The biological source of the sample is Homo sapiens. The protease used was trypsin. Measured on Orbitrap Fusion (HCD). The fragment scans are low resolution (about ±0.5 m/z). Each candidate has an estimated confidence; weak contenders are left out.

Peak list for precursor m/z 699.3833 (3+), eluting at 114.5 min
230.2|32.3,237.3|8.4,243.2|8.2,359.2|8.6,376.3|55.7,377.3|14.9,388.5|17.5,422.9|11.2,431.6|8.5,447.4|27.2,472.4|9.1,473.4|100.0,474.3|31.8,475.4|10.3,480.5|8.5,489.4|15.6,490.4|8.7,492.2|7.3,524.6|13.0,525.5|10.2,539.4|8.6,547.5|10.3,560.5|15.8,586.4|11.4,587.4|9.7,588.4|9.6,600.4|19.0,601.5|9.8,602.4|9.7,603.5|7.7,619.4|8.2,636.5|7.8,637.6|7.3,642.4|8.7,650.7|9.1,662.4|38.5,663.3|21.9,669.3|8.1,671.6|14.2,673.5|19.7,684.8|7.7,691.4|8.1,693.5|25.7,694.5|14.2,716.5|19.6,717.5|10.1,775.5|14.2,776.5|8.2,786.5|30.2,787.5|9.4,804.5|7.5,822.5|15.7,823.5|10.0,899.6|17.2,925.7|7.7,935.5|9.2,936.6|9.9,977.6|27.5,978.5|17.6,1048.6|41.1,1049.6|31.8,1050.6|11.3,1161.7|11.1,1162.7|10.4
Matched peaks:
mz,ion
376.3,y1 +K[TMT6plex]
473.4,y2 +P
237.3,y2 2+
636.5,y3 +Y
693.5,y4 +G
822.5,y5 +E
935.5,y6 +L
1048.6,y7 +I
560.5,y8 2+ +A
662.4,b4
775.5,b5 +L
977.6,b7 +SD
489.4,b7 2+
1161.7,b9 +AI
619.4,y3-NH3
804.5,y5-H2O
480.5,b7-H2O 2+
377.3,y1 isotope
474.3,y2 isotope
663.3,b4 isotope
694.5,y4 isotope
776.5,b5 isotope
823.5,y5 isotope
978.5,b7 isotope
1049.6,y7 isotope
Top hit: [TMT6plex]-MATELSDAILEGYPK[TMT6plex] 99%
PTMs: a TMT 6/10/11-plex tag on the N-terminus and a TMT 6/10/11-plex tag on K15 | Chemical formula: C88[13C]8H156N18[15N]2O29S | Calculated mass: 2095.1277 Da | Precursor error: +0.2 ppm | Cleavages seen: 10 of 14 | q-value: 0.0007